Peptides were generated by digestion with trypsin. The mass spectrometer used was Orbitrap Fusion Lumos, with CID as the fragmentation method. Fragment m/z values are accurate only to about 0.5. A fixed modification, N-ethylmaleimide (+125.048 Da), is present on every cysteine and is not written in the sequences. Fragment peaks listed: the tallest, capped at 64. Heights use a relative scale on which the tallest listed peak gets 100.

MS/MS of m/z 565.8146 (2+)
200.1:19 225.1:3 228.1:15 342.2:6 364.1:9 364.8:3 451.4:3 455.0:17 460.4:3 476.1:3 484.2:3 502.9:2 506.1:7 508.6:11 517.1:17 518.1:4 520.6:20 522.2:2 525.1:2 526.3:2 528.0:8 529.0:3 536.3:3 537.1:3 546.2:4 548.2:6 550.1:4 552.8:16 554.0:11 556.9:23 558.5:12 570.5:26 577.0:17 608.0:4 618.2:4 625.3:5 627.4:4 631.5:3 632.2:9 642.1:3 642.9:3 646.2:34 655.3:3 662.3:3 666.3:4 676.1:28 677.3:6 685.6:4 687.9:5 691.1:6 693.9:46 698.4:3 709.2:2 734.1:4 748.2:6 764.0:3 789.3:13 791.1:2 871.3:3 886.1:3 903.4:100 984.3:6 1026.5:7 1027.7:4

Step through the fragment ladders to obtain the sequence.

The precursor ion (m/z 565.8146, charge 2+) has a neutral mass of 1129.615 Da.

y series, read from the C-terminus, starting from water plus a proton (19.018):
y 506.1: +487.1 = a gap that this step does not resolve
y 577.0: +70.9 = A
y 676.1: +99.1 = V
y 789.3: +113.2 = L/I
y 903.4: +114.1 = N
Mass difference, last y ion to MH+: 227.2 = tentatively A + R, or K/Q + V, or L/I + N, order unknown

Beginning at a proton (1.007), read the b ions from the N-terminus:
b2 228.1: +227.1 = tentatively A + R, or K/Q + V, or L/I + N, order unknown
b4 455.0: +226.9 = tentatively A + R, or K/Q + V, or L/I + N, order unknown
b6 625.3: +170.3 = tentatively A + V, or G + L/I, order unknown
b8 871.3: +246.0 = tentatively D + M, or F + V, or M(+15.99) + V, order unknown
b9 984.3: +113.0 = L/I
Remainder from the last b ion to MH+ minus water: 128.3 = K/Q

These steps get as far as [gap 227.1]NLVA[gap 246.0]L(K/Q), leaving the gaps open. Read L as L or I.

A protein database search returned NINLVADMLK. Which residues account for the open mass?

227.1 Da is NI, whose residues add up to 227.127.
246.0 Da is DM, whose residues add up to 246.067.
The whole peptide comes to 1129.617 Da, against 1129.615 measured.

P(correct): 99%
Fragment matches:
- 200.1: a2
- 228.1: b2
- 455.0: b4
- 506.1: y4
- 508.6: y9++
- 537.1: b5-NH3
- 556.9: prec-H2O++
- 577.0: y5
- 625.3: b6
- 676.1: y6
- 677.3: y6 M+1
- 789.3: y7
- 871.3: b8
- 903.4: y8
- 984.3: b9